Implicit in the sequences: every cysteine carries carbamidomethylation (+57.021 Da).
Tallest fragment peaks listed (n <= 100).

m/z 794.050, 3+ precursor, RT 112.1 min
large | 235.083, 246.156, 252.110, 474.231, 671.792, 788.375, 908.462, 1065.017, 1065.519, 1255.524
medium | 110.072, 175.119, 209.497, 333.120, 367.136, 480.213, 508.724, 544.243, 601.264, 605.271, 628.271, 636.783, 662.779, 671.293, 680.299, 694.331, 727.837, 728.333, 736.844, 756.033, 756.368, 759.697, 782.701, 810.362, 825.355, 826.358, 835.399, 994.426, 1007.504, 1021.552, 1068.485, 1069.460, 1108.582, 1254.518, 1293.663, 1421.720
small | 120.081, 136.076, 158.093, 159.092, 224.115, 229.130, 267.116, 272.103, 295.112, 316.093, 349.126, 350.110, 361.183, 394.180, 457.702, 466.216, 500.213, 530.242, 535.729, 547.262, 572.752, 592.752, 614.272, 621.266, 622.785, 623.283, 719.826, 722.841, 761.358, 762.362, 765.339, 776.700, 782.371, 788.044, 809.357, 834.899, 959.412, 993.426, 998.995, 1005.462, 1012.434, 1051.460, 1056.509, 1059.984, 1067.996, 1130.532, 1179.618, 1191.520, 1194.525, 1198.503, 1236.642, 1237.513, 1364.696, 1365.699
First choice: NHDNQRGHGAGGASILTFWDAR [0.99]
Mods: none; Elemental formula: C101H150N36O32; Backbone bonds with an ion: 17 of 21; Measured neutral mass: 2379.128 Da; Order not shown by the fragments: N4-R6, G7-H8, L16-T17
Marked peaks: 246.16 [y2]; 1065.52 [y20²⁺+i]; 908.46 [y7]; 252.11 [b2]; 1065.02 [y20²⁺]; 1255.52 [b13-NH3]; 788.38 [precursor-NH3³⁺]; 671.79 [b14-NH3²⁺]; 235.08 [b2-NH3]; 1108.58 [y9]; 680.30 [b14²⁺]; 1007.50 [y19²⁺]; 175.12 [y1]; 756.37 [y21³⁺+i]; 671.29 [b14-H2O²⁺]; 694.33 [y5]; 1069.46 [b10-H2O]; 1293.66 [y12]; 728.33 [b15-NH3²⁺]; 110.07 [Imm-H]; 636.78 [b13²⁺]; 1021.55 [y8]; 601.26 [b12²⁺]; 1421.72 [y14]; 727.84 [b15-H2O²⁺]; 544.24 [b10²⁺]; 508.72 [b9²⁺]; 835.40 [b17-NH3²⁺]; 367.14 [b3]; 628.27 [b13-NH3²⁺]; 736.84 [b15²⁺]; 480.21 [b8²⁺]; 756.03 [y21³⁺]; 158.09 [y1-NH3]; 1056.51 [y20-NH3²⁺]; 547.26 [y4]; 530.24 [y4-NH3]; 1236.64 [y11]; 535.73 [b10-NH3²⁺]; 1365.70 [y13+i]; 592.75 [b12-NH3²⁺]; 500.21 [b9-NH3²⁺]; 1068.00 [b20²⁺]; 959.41 [b8]; 224.12 [a2]; 999.00 [y19-NH3²⁺]; 1179.62 [y10]; 1364.70 [y13]; 572.75 [b11²⁺]; 834.90 [b17-H2O²⁺]; 788.04 [precursor-H2O³⁺]; 361.18 [y3]; 120.08 [Imm-F]; 229.13 [y2-NH3]; 765.34 [b6]; 349.13 [b3-H2O]; 159.09 [Imm-W]; 350.11 [b3-NH3]

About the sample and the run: The biological source of the sample is Homo sapiens. MS2 fragmentation method: HCD.